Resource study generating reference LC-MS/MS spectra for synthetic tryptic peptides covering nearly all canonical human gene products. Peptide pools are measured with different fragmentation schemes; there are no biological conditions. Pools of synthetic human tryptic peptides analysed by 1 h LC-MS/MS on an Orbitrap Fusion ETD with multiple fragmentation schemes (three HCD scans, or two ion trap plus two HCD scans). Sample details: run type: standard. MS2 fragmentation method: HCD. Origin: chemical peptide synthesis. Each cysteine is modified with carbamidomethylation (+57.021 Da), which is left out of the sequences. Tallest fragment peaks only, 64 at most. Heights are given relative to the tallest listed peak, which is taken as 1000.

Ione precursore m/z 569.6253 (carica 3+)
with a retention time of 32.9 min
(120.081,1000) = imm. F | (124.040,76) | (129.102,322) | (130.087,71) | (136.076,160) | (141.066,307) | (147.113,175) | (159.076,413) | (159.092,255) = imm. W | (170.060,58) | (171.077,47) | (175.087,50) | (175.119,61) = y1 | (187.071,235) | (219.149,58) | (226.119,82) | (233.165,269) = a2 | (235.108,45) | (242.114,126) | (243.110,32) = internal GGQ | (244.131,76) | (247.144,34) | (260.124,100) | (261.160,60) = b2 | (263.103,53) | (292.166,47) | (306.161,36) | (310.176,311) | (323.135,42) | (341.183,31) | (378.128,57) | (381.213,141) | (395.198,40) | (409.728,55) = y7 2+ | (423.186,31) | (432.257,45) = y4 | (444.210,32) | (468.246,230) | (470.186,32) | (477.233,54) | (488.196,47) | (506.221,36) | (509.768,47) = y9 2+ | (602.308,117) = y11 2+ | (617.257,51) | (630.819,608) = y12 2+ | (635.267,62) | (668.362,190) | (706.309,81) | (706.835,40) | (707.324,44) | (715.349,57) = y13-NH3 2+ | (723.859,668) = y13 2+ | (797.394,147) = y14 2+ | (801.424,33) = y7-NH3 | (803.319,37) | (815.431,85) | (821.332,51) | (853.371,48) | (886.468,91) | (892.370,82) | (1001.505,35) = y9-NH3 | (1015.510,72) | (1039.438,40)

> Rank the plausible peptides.
IFWGGQAETERGLSR
Confidence in the match: confident
Likely also present: GEFDDKEAFVTSAYK/3 at m/z 569.60, with y1 147.113, b2 187.071, y2 310.176, y3 381.213, y4 468.246, y6 668.362, y7 815.431, b7 821.332, y8 886.468, b8 892.370, y9 1015.510, b9 1039.438